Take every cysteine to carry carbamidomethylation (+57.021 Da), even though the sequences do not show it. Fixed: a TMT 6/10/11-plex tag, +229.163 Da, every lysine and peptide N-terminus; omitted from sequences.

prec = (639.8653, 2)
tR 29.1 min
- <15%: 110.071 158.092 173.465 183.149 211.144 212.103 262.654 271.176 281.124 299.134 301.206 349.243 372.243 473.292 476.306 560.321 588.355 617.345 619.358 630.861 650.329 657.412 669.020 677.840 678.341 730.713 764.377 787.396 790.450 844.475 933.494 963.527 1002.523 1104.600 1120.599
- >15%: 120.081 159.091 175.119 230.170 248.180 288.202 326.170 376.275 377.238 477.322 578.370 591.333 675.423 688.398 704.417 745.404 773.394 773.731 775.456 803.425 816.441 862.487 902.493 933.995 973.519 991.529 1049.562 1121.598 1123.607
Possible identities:
#1 FVDLASELR (almost certain, 99%)
Protein's organism: Chaetomium thermophilum
Identified fragments: y1+ at 175.119 | y2+ at 288.202 | y6+ at 688.398 | y7+ at 803.425 | y8+ at 902.493 | b1+ at 377.238 | b2+ at 476.306 | b3+ at 591.333 | b4+ at 704.417 | b5+ at 775.456 | b6+ at 862.487 | b7+ at 991.529 | y1-NH3+ at 158.092 | y2-NH3+ at 271.176 | b6-H2O+ at 844.475 | b7-H2O+ at 973.519 | a1+ at 349.243 | parent-H2O++ at 630.861 | imm F at 120.081 | intact tag at 230.170

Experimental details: The specimen is from Thermochaetoides thermophila. The peptides result from digestion with trypsin. The measurements used Q Exactive Plus as the mass spectrometer and HCD for fragmentation.